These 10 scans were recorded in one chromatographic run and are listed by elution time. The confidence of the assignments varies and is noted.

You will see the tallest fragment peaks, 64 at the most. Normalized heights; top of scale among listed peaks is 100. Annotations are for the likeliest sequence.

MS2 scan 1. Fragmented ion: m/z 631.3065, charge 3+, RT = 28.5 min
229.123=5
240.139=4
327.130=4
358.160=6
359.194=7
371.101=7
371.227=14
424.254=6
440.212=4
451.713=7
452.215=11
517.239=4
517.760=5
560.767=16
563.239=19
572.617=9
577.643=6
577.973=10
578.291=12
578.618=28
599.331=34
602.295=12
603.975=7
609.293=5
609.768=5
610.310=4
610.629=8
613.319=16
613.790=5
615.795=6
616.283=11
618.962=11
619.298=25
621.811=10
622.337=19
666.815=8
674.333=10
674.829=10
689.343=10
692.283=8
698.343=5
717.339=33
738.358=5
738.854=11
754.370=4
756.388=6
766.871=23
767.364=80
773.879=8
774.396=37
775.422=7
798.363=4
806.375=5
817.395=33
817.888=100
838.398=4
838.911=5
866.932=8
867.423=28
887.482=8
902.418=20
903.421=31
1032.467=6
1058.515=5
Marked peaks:
- y(10)²⁺, 560.767
- y(12)²⁺ +VQ(deam), 674.829
- y(13)²⁺ +Q, 738.854
- y(14)²⁺ +G, 767.364
- y(15)²⁺ +T, 817.888
- y(16)²⁺ +V, 867.423
- y(16)³⁺, 578.618
- b(4), 359.194
- y(11)-H2O²⁺, 616.283
- b(8)-H2O, 754.370
Putative peptide: GTVTGQVQ(deam)GPEDKVNSM(ox)K
Match confidence: 0.35
Other contenders: GTVTGQ(deam)VQGPEDKVNSM(ox)K [0.35]; GTVTGQVQGPEDKVN(deam)SM(ox)K [0.15]; another sequence or form [0.15]
Species: Homo sapiens | Precursor neutral mass: 1890.898 Da

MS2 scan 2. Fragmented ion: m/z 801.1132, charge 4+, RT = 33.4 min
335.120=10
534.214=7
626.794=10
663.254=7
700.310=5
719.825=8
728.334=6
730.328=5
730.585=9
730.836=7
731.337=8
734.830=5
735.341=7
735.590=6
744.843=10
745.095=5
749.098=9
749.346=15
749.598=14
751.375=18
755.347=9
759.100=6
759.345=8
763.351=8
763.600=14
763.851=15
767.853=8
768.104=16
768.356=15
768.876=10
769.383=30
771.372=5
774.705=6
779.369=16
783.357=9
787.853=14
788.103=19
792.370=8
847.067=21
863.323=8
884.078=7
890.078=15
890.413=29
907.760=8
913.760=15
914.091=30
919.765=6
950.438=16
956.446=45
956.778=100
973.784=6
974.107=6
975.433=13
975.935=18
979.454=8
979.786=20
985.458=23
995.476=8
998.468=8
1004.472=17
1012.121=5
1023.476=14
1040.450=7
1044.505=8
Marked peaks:
- y(4), 335.120
- y(6) +AQ, 534.214
- y(7) +E, 663.254
- y(19)²⁺, 975.433
- b(7), 769.383
- b(9) +PQ(deam), 995.476
- b(11)²⁺ +QE, 626.794
- b(13)²⁺ +GE, 719.825
- b(14)²⁺ +A, 755.347
- b(23)³⁺, 847.067
- b(24)³⁺ +E, 890.078
- b(25)³⁺ +A, 913.760
- b(26)³⁺ +Q, 956.446
- b(27)³⁺ +S, 985.458
- b(28)³⁺ +G, 1004.472
- b(29)³⁺ +G, 1023.476
- b(7)-H2O, 751.375
- b(24)³⁺ 13C, 890.413
- b(25)³⁺ 13C, 914.091
- b(26)³⁺ 13C, 956.778
- y(19)²⁺ 13C, 975.935
Putative peptide: EDLRPSAPQ(deam)QEGEASKEKEEVAEEAQSGGD
Match confidence: 0.75
Other contenders: EDLRPSAPQQ(deam)EGEASKEKEEVAEEAQSGGD [0.10]; another sequence or form [0.15]
Species: Homo sapiens | Precursor neutral mass: 3200.424 Da

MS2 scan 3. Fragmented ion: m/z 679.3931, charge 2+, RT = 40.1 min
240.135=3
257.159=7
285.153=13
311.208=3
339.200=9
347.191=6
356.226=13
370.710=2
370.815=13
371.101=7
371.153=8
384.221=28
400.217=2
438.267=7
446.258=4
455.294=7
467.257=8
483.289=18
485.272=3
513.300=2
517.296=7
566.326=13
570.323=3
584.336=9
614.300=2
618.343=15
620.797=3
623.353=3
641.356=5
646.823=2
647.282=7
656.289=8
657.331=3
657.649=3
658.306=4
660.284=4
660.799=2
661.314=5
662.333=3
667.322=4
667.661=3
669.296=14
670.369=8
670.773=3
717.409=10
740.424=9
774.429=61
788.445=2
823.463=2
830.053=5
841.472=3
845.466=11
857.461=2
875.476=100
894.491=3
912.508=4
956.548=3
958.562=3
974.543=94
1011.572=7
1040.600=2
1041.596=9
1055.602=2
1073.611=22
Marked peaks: none
Putative peptide: no reliable match
Precursor neutral mass: 1356.772 Da

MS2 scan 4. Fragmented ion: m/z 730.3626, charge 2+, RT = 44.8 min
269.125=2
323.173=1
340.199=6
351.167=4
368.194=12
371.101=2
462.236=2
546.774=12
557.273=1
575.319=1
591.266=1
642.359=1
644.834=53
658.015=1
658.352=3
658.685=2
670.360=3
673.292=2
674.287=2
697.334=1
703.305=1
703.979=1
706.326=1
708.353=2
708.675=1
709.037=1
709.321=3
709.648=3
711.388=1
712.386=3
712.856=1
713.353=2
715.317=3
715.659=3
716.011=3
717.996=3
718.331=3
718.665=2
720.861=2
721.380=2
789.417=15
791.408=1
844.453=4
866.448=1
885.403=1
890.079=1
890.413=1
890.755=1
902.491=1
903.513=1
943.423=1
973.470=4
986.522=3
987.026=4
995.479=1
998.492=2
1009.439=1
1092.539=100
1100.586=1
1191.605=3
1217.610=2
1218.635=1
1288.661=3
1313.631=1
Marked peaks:
- y(3) +WEK, 462.236
- y(4) +L, 575.319
- y(6) +QY, 866.448
- y(7) +Q(deam), 995.479
- y(8) +P, 1092.539
- y(8)²⁺, 546.774
- y(9) +V, 1191.605
- y(10) +P, 1288.661
- y(10)²⁺, 644.834
- b(3) +GNP, 269.125
- b(4) +V, 368.194
- b(9), 998.492
- b(11) +WE, 1313.631
- b(4)-NH3, 351.167
- a(4), 340.199
Putative peptide: GNPVPQ(deam)QYLWEK
Match confidence: 0.90
Other contenders: GNPVPQQ(deam)YLWEK [0.10]
Modified residues: deamidation on Q6 | Backbone bonds with an ion: 8 of 11 | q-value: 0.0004 | Species: Homo sapiens | Precursor neutral mass: 1458.711 Da | Order taken from the database: G1-N2, Q7-Y8, W10-E11

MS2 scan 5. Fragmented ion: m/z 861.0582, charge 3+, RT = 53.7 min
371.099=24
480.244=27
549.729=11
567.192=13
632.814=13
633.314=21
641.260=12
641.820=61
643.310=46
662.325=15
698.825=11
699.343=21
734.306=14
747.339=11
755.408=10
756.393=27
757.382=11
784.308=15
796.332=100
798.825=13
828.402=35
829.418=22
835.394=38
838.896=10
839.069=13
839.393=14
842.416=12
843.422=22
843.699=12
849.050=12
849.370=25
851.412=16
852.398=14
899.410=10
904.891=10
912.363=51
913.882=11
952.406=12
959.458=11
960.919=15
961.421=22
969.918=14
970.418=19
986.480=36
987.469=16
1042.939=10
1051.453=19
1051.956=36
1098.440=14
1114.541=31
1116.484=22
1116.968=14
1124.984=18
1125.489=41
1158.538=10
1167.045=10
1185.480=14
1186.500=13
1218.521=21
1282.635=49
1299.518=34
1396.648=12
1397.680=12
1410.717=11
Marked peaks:
- y(4), 480.244
- y(5) +Y, 643.310
- y(6) +L, 756.393
- y(8) +Q(deam)T, 986.480
- y(9) +Q, 1114.541
- y(11) +PA, 1282.635
- y(11)²⁺, 641.820
- y(12) +N, 1396.648
- y(14)²⁺ +WS, 835.394
- y(15)²⁺ +Q, 899.410
- b(7), 784.308
- b(8) +Q, 912.363
- b(9) +W, 1098.440
- b(9)²⁺, 549.729
- b(10) +S, 1185.480
- b(11) +N, 1299.518
- b(13)²⁺ +PA, 734.306
- b(17)²⁺, 969.918
- b(18)²⁺ +Y, 1051.453
- b(19)²⁺ +F, 1124.984
- y(11)-H2O²⁺, 632.814
- y(11)-NH3²⁺, 633.314
- b(11)-H2O²⁺, 641.260
- b(17)-H2O²⁺, 960.919
- b(17)-NH3²⁺, 961.421
- b(18)-NH3²⁺, 1042.939
- b(19)-NH3²⁺, 1116.484
- b(17)²⁺ 13C, 970.418
- b(18)²⁺ 13C, 1051.956
- b(19)²⁺ 13C, 1125.489
Putative peptide: DHEDSSLQWSNPAQQ(deam)TLYFGEK
Match confidence: 0.95
Other contenders: n/a
Modified residues: deamidation on Q15 | Backbone bonds with an ion: 11 of 21 | Species: Homo sapiens | Precursor neutral mass: 2580.153 Da | Order taken from the database: D1-L7, P12-A13, Q15-T16, G20-K22

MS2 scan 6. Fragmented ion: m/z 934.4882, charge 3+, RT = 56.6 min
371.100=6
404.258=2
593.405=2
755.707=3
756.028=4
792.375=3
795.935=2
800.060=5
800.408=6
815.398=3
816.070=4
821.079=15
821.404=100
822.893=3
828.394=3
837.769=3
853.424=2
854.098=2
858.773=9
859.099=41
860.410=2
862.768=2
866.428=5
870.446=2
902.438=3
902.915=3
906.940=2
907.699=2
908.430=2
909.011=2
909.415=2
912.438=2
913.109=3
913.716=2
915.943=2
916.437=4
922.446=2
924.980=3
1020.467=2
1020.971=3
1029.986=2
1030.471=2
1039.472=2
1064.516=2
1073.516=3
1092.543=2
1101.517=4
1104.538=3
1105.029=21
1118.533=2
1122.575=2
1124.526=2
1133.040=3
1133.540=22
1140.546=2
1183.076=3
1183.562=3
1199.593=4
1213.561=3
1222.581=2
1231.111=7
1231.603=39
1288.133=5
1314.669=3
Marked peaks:
- y(15)²⁺, 906.940
- y(20)²⁺, 1105.029
- y(21)²⁺ +G, 1133.540
- y(22)²⁺ +V, 1183.076
- y(23)²⁺ +P, 1231.603
- y(23)³⁺, 821.404
- y(24)²⁺ +L, 1288.133
- y(24)³⁺, 859.099
- b(6), 593.405
- b(22)²⁺, 1199.593
- y(21)-H2O²⁺, 1124.526
- y(23)-H2O²⁺, 1222.581
Putative peptide: LILPVGPAGGNQ(deam)M(ox)LEQYDKLQDGSIK
Match confidence: 0.30
Other contenders: LILPVGPAGGNQM(ox)LEQYDKLQ(deam)DGSIK [0.25]; LILPVGPAGGNQM(ox)LEQ(deam)YDKLQDGSIK [0.25]; LILPVGPAGGN(deam)QM(ox)LEQYDKLQDGSIK [0.05]; another sequence or form [0.15]
Species: Homo sapiens | Precursor neutral mass: 2800.443 Da

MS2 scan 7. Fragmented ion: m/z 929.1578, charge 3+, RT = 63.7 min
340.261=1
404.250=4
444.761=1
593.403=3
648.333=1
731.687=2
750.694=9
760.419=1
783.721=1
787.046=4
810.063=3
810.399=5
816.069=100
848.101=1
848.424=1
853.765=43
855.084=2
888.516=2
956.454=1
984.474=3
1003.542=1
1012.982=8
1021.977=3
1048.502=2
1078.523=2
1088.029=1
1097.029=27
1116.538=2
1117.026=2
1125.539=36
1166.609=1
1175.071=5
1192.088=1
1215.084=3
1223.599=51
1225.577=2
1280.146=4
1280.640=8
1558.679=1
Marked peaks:
- y(4), 404.250
- y(7) +LQD, 760.419
- y(8) +K, 888.516
- y(8)²⁺, 444.761
- y(9) +D, 1003.542
- y(10) +Y, 1166.609
- y(11)²⁺ +Q(deam), 648.333
- y(17)²⁺, 984.474
- y(18)²⁺ +G, 1012.982
- y(19)²⁺ +A, 1048.502
- y(20)²⁺ +P, 1097.029
- y(21)²⁺ +G, 1125.539
- y(22)²⁺ +V, 1175.071
- y(23)²⁺ +P, 1223.599
- y(23)³⁺, 816.069
- y(24)²⁺ +L, 1280.146
- y(24)³⁺, 853.765
- b(3) +LIL, 340.261
- b(6) +PVG, 593.403
- y(20)-H2O²⁺, 1088.029
- y(21)-H2O²⁺, 1116.538
- y(21)-NH3²⁺, 1117.026
- y(23)-NH3²⁺, 1215.084
- y(24)²⁺ 13C, 1280.640
Putative peptide: LILPVGPAGGNQMLEQ(deam)YDKLQDGSIK
Match confidence: 0.55
Other contenders: LILPVGPAGGN(deam)QMLEQYDKLQDGSIK [0.25]; LILPVGPAGGNQ(deam)MLEQYDKLQDGSIK [0.20]
Species: Homo sapiens | Precursor neutral mass: 2784.452 Da

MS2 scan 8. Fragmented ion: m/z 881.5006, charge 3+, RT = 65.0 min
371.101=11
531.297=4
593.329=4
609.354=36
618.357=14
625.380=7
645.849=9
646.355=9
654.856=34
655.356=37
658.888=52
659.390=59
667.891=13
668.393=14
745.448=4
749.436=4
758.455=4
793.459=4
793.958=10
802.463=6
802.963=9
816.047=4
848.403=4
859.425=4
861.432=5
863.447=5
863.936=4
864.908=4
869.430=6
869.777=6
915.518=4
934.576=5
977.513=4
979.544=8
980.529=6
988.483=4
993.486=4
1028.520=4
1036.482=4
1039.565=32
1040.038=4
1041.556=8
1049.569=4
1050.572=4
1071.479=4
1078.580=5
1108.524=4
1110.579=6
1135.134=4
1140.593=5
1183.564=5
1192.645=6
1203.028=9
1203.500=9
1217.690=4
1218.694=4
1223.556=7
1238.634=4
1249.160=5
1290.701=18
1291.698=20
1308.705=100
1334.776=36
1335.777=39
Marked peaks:
- y(9), 1039.565
- y(12) +PAT, 1308.705
- y(12)²⁺, 654.856
- b(7), 625.380
- b(10) +PLV, 934.576
- b(13)²⁺ +Q(deam)AT, 618.357
- b(14) +V, 1334.776
- b(14)²⁺, 667.891
- b(17)²⁺ +PAT, 802.463
- b(19)²⁺ +PE, 915.518
- y(12)-H2O, 1290.701
- y(12)-H2O²⁺, 645.849
- y(21)-H2O²⁺, 1135.134
- b(13)-H2O, 1217.690
- b(13)-NH3, 1218.694
- b(13)-H2O²⁺, 609.354
- b(14)-H2O²⁺, 658.888
- b(17)-H2O²⁺, 793.459
- b(17)-NH3²⁺, 793.958
- y(12)-H2O²⁺ 13C, 646.355
- y(12)²⁺ 13C, 655.356
- b(14)-H2O²⁺ 13C, 659.390
- b(14)²⁺ 13C, 668.393
- b(17)²⁺ 13C, 802.963
- y(12)-H2O 13C, 1291.698
- b(14) 13C, 1335.777
Putative peptide: GVAGALRPLVQ(deam)ATVPATPEQ(deam)PVLDLK
Match confidence: 0.75
Other contenders: another sequence or form [0.25]
Precursor neutral mass: 2641.480 Da

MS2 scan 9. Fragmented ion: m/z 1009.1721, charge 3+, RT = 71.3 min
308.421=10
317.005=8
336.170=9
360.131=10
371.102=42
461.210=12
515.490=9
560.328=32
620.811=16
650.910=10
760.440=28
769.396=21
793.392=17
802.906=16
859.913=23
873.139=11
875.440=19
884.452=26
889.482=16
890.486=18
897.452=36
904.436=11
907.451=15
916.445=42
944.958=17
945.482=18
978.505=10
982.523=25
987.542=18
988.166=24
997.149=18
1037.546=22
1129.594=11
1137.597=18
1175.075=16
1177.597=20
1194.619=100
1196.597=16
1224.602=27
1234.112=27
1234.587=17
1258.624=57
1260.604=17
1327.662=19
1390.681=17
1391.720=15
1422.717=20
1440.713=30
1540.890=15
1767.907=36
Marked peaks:
- y(4), 560.328
- y(6) +TV, 760.440
- y(7) +E, 889.482
- y(9) +TF, 1137.597
- y(10) +G, 1194.619
- y(12) +DI, 1422.717
- y(15) +PFT, 1767.907
- y(15)²⁺, 884.452
- y(21)²⁺, 1234.112
- b(7), 769.396
- b(8) +Q, 897.452
- b(11) +ITM(ox), 1258.624
- b(15)²⁺, 859.913
- b(16)²⁺ +I, 916.445
- b(17)²⁺ +G, 944.958
- b(24)²⁺, 1390.681
- y(10)-NH3, 1177.597
- y(15)-H2O²⁺, 875.440
- b(11)-H2O²⁺, 620.811
- b(14)-H2O²⁺, 793.392
- b(16)-H2O²⁺, 907.451
- b(21)-H2O²⁺, 1175.075
- b(22)-H2O²⁺, 1224.602
- y(7) 13C, 890.486
Putative peptide: SGERQ(deam)PIQITM(ox)PFTDIGTFETVWQVK
Match confidence: 0.70
Other contenders: SGERQPIQ(deam)ITM(ox)PFTDIGTFETVWQVK [0.15]; another sequence or form [0.15]
Species: Homo sapiens | Precursor neutral mass: 3024.494 Da

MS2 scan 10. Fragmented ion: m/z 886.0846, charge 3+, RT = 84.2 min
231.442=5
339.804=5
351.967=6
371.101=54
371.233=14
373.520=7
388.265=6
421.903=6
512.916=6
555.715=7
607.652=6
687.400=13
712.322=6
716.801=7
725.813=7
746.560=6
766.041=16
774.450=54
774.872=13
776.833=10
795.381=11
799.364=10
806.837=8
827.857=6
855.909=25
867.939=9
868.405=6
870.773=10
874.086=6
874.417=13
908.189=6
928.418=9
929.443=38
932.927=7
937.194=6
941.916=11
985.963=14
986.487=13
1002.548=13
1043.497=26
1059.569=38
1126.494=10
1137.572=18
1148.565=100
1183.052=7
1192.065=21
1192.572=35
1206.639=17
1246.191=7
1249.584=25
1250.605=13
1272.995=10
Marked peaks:
- y(6), 687.400
- y(7) +S, 774.450
- y(9) +DI, 1002.548
- y(10) +G, 1059.569
- y(11) +F, 1206.639
- y(15)²⁺, 855.909
- y(16)²⁺ +F, 929.443
- y(17)²⁺ +L, 985.963
- y(18)²⁺ +D, 1043.497
- y(20)²⁺ +PI, 1148.565
- y(21)²⁺ +S, 1192.065
- y(22)²⁺ +D, 1249.584
- y(3)-NH3, 371.233
- y(21)-H2O²⁺, 1183.052
- y(21)²⁺ 13C, 1192.572
Putative peptide: ASDSPIDLFYGDFFGDISEAVIQK, carrying a sodium ion in place of a proton (+21.982 Da) at an undetermined site
Match confidence: 0.90
Other contenders: n/a
Species: Homo sapiens | Precursor neutral mass: 2655.232 Da

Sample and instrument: The biological source of the sample is Homo sapiens. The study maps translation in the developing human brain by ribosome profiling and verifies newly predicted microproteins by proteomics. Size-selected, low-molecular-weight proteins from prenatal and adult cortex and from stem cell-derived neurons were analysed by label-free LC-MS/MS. Recorded for this sample: material: cerebral cortex; time: adult. Proteolysis was carried out with trypsin. Instrument: LTQ Orbitrap Velos, CID.